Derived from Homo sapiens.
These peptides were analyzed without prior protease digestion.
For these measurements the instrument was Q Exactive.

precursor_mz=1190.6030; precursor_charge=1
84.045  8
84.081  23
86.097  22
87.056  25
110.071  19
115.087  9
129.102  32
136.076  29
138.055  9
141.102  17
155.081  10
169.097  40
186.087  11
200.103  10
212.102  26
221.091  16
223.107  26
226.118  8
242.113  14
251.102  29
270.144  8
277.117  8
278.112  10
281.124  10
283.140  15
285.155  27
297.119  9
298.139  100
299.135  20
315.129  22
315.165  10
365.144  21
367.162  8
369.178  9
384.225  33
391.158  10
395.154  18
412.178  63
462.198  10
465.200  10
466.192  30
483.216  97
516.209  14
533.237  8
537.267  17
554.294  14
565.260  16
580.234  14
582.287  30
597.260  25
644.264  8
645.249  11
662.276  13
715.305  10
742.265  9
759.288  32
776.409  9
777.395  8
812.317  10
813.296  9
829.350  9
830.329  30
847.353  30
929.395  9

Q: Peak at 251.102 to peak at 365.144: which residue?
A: Peak-to-peak difference 114.042; matches asparagine (N), residue mass 114.043.

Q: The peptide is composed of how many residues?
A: Residue count: 11.

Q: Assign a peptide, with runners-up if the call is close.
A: SYNPAENAVLL
Probability: 99%

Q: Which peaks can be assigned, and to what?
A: {"imm. E-H2O": 84.05, "imm. L/I": 86.10, "imm. N": 87.06, "imm. Y": 136.08, "a2": 223.11, "b2": 251.10, "int(NPA)": 283.14, "int(NAV)": 285.16, "int(AEN-H2O)": 297.12, "int(PAE)": 298.14, "int(AEN)": 315.13, "b3": 365.14, "b4": 462.20, "int(PAENA)": 483.22, "b5-NH3": 516.21, "b5": 533.24, "int(PAENAV)": 582.29, "b6-H2O": 644.26, "b6-NH3": 645.25, "b6": 662.28, "b7-NH3": 759.29, "b8-H2O": 829.35, "b8-NH3": 830.33, "b8": 847.35, "b9-NH3": 929.40}

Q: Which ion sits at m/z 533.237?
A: m/z 533.237 is assigned as b5, that is, the first 5 residues (SYNPA), charge 1+.

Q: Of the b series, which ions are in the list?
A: b2, b3, b4, b5, b6 and b8.